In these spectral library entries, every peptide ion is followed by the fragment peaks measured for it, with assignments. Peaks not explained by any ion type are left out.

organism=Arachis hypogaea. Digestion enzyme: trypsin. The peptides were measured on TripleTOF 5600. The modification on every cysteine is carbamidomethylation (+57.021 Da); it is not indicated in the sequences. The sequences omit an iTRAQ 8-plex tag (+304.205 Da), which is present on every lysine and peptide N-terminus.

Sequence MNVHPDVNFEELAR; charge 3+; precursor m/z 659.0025
```
1974.9883	7.56 [p]
1189.5867	56.74 [y10]
1092.5177	12.81 [y9]
998.4921	7.63 [b6]
977.5173	17.27 [y8]
878.4299	16.76 [y7]
861.4059	5.20 [y7-NH3]
786.4253	8.97 [b4]
764.3926	12.18 [y6]
649.3619	52.59 [b3]
621.3641	22.72 [a3]
617.3216	8.92 [y5]
550.2916	100.00 [b2]
549.2919	5.15 [b7 2+]
522.3023	10.99 [a2]
488.2747	7.15 [y4]
436.2513	33.03 [b1]
426.1979	8.08 [int PDVN]
408.2539	6.36 [a1]
406.1620	3.76 [int FEE]
391.1581	3.65 [int NFE]
359.2392	10.05 [y3]
312.1560	6.60 [int PDV]
277.1179	4.49 [int FE]
259.0915	4.29 [int EE]
246.1548	3.58 [y2]
235.1167	3.34 [int HP]
229.1288	5.08 [y2-NH3]
215.1036	3.08 [int DV]
214.1181	3.54 [int NV]
213.0858	27.42 [int PD]
187.1057	4.52 [int DV-CO]
185.0910	10.46 [int PD-CO]
175.1177	15.37 [y1]
110.0701	71.09 [Imm-H]
```
Estimated confidence: 99%

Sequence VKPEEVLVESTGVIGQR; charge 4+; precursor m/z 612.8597
```
1403.8649	32.01 [b7]
1191.7125	100.00 [b5]
1062.6628	17.58 [b4]
1045.5813	9.36 [y10]
946.4976	20.76 [y9]
836.5663	75.73 [b2]
817.4485	40.75 [y8]
730.4245	12.79 [y7]
645.8912	62.26 [b6 2+]
629.3652	36.33 [y6]
572.3487	10.27 [y5]
473.2794	47.31 [y4]
404.2793	47.24 [b1]
376.2832	9.36 [a1]
360.1986	32.84 [y3]
356.1439	25.85 [int PEE]
343.1705	11.87 [y3-NH3]
229.1157	9.57 [int EV]
227.1020	19.32 [int PE]
199.1066	10.35 [int PE-CO]
186.0862	11.71 [int GQ]
175.1180	32.96 [y1]
158.0920	10.36 [y1-NH3]
```
Estimated confidence: 99%